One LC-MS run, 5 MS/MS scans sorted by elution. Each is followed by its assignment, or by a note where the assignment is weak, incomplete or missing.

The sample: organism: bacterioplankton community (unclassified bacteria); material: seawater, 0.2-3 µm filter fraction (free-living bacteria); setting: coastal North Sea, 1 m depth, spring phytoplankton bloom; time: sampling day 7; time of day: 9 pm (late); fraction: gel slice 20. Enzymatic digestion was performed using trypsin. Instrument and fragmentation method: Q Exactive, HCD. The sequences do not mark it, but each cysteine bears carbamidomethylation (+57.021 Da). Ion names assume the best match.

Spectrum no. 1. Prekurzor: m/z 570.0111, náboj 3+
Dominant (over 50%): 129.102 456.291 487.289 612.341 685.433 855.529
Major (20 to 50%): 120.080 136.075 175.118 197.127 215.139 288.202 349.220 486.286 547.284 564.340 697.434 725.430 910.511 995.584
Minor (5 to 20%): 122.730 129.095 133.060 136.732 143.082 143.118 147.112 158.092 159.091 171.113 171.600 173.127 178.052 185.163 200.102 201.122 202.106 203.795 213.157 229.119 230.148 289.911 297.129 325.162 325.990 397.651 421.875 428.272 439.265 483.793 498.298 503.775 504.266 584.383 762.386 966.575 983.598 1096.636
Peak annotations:
GI-CO internal	143.12
y1-NH3	158.09
GI internal	171.11
y1	175.12
a2	185.16
IT-H2O internal	197.13
b2	213.16
IT internal	215.14
TK internal	230.15
y2	288.20
y8++	428.27
y4-NH3	439.27
y4	456.29
y9-NH3++	483.79
b4	498.30
parent-NH3+++	564.34
y5	584.38
b5	612.34
y6	685.43
a6	697.43
b6	725.43
y8	855.53
b8	910.51
y9-NH3	966.58
y9	983.60
Match: VLRD[Methyl]NIQGITKPAIR, 45%; or VLR[Methyl]DNIQGITKPAIR, 20%; or VLR[Methyl]DNIQGITKPALR, 20%

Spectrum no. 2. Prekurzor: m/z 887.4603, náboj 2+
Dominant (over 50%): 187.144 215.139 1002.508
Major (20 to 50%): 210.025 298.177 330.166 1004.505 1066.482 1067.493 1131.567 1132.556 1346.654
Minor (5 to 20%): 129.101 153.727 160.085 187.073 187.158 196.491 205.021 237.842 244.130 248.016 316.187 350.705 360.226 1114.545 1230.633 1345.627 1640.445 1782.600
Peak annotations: -
Match: no peptide assigned

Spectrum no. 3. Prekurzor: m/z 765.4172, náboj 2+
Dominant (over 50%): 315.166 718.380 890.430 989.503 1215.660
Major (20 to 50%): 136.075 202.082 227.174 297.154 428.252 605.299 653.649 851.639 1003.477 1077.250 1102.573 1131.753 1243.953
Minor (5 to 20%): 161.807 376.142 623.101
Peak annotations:
b3-H2O	297.15
b3	315.17
b4	428.25
y9	989.50
y10	1102.57
y11	1215.66
Match: VSQIIGPVIDVEFN, 45%; or SLNLEEEGQVKKR, 10%

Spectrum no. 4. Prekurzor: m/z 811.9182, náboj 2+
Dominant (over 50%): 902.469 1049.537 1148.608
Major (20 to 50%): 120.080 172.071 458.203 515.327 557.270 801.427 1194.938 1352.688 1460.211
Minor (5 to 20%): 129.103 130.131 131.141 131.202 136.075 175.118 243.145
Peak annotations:
imm(F)	120.08
b2	172.07
y1	175.12
a3	243.15
b5-NH3	458.20
b6-NH3	557.27
y8	801.43
y9	902.47
y10	1049.54
y11	1148.61
y13	1352.69
Match: GNVGFVFTNGD[Methyl]LGGVR, 35%

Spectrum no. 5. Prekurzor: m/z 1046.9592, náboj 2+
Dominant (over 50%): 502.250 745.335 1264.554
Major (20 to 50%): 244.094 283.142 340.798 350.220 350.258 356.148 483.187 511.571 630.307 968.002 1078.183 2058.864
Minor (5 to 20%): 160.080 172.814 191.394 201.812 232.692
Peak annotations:
DQ internal	244.09
a2	283.14
b4	483.19
y4	502.25
y6	630.31
y7	745.34
y11	1264.55
Match: YFGDFQAYDQIDGAPEEK, 90%
Monoisotopic mass: 2091.9062 Da; Mass error: -1.1 ppm